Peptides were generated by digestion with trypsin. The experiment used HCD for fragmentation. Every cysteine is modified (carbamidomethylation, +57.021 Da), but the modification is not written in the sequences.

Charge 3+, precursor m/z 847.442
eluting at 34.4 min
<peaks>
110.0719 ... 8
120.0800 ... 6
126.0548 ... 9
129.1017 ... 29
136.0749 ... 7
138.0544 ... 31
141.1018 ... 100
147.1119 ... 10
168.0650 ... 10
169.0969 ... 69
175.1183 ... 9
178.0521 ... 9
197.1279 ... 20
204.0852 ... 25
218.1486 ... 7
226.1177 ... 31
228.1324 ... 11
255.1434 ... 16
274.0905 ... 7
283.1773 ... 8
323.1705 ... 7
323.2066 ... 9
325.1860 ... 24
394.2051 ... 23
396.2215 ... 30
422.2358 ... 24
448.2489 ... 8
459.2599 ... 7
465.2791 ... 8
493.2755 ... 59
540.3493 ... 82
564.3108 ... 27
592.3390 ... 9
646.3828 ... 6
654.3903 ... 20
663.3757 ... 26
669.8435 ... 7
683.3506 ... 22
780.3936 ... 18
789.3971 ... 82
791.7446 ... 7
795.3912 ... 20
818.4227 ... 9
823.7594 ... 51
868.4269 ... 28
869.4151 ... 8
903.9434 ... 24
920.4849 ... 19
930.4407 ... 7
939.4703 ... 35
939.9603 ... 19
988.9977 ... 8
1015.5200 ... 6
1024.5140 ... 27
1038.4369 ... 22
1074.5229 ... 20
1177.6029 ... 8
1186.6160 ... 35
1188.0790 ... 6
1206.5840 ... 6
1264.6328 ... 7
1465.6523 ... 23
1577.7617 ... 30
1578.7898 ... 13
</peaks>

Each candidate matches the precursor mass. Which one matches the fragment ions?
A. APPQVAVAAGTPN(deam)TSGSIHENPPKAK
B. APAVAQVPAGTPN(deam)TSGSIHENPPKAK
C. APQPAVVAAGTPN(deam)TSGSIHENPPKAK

Select A (APPQVAVAAGTPN(deam)TSGSIHENPPKAK). Count of matched b and y ions: 19 for A, 12 for B and 17 for C.

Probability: 0.99
Fragment ions: 110.0719 Imm-H, 129.1017 y1-18, 141.1018 a2, 147.1119 y1, 169.0969 b2, 218.1486 y2, 226.1177 int. PQ, 228.1324 int. QV, 323.1705 int. PPQ, 323.2066 int. PPK, 325.1860 int. PQV, 394.2051 b4, 396.2215 int. PQVA, 422.2358 int. PPQV, 465.2791 a5, 493.2755 b5, 540.3493 y5, 564.3108 b6, 592.3390 int. PPQVAV, 654.3903 y6, 663.3757 b7, 683.3506 y13(2+), 780.3936 y15-18(2+), 789.3971 y15(2+), 823.7594 y25(3+), 868.4269 y17(2+), 903.9434 y18(2+), 920.4849 y8, 939.4703 y19(2+), 988.9977 y20(2+), 1015.5200 y21-18(2+), 1024.5140 y21(2+), 1177.6029 y24-18(2+), 1186.6160 y24(2+), 1264.6328 y12, 1577.7617 y15